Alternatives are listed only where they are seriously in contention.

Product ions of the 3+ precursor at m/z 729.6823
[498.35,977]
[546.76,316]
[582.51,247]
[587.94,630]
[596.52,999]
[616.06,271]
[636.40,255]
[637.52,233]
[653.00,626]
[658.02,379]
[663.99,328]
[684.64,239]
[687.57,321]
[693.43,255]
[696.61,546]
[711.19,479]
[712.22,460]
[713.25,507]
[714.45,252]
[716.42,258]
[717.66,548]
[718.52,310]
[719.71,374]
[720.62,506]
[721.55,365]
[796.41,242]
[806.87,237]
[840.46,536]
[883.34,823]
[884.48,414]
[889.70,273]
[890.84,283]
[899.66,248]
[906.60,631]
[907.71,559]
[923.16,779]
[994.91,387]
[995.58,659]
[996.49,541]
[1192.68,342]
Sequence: VVTAHRDTDPVLSC[+57.0215]MDSAGR
Chance of being right: 99%
Lower-ranked matches: none found
Share of listed intensity explained: 45%
Bond coverage: 9 of 19
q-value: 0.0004
Source protein: Ribosomal RNA-processing protein 40 (CHLRE_07g319900v5, A8I6W9)
Precursor neutral mass: 2186.025 Da
Residues whose order the peaks leave open: T3-H5, R6-D9, M15-D16, S17-R20
Peak identities:
ion	m/z
y6	636.40
y7	796.41
y8	883.34
y11	1192.68
y15^2	840.46
y18^2	994.91
y18^3	663.99
b9	995.58
b9^2	498.35
b10^2	546.76
b11^2	596.52
b13^2	696.61
b16^2	899.66
b12^2 or b18^3	653.00
b16-H2O^2 or b16-NH3^2	890.84
y8 isotope	884.48

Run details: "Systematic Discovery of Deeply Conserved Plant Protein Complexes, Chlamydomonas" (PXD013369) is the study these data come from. The analysed material came from Chlamydomonas reinhardtii. Experimental condition: run type: fraction series; strain: UTEX 2337 (cell wall-less); material: whole cells; extract: nuclear extract (CelLytic PN kit); method: size exclusion fractionation (BioSep-SEC-s4000), Orbitrap Fusion; fraction: 27. The digesting enzyme was trypsin. Fragment masses are of low resolution, good to about 0.5 m/z.